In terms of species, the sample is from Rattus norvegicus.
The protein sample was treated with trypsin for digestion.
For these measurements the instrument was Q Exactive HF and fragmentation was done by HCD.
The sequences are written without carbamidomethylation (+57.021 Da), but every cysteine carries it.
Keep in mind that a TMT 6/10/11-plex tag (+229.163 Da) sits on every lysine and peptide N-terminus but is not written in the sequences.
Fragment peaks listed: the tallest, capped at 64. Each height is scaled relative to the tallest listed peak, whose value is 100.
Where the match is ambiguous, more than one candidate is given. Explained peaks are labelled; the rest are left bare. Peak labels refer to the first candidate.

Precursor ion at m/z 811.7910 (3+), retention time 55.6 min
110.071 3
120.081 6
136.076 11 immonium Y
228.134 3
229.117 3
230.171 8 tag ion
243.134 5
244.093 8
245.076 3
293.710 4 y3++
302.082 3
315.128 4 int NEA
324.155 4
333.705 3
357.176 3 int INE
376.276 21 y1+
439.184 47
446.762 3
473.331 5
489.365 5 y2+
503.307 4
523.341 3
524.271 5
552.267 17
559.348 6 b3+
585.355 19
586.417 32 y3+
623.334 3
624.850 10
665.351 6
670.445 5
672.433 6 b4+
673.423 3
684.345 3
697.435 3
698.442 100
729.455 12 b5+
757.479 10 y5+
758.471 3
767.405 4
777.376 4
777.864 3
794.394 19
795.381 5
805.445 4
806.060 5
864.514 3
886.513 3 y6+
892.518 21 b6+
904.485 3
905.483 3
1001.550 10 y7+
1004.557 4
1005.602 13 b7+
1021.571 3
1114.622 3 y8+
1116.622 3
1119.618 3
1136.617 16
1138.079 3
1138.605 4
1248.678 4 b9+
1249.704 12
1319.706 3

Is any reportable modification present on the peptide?
No modifications to list.

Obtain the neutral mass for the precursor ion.
2432.351 Da, from (m/z − 1.00728) × 3.

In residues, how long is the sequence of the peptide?
18 amino acid residues.

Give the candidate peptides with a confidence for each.
MVVLGYINEAIDEGNPLK
Estimated confidence: very strong

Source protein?
IQ motif containing GTPase activating protein 2 (Iqgap2, A0A8I6AM38), residues 454 to 471; it is shared, with other genes numbering 1.

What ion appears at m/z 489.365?
Ion y2+ is the peak at m/z 489.365: the last 2 residues (LK), charge 1+.

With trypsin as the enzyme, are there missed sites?
No site was missed.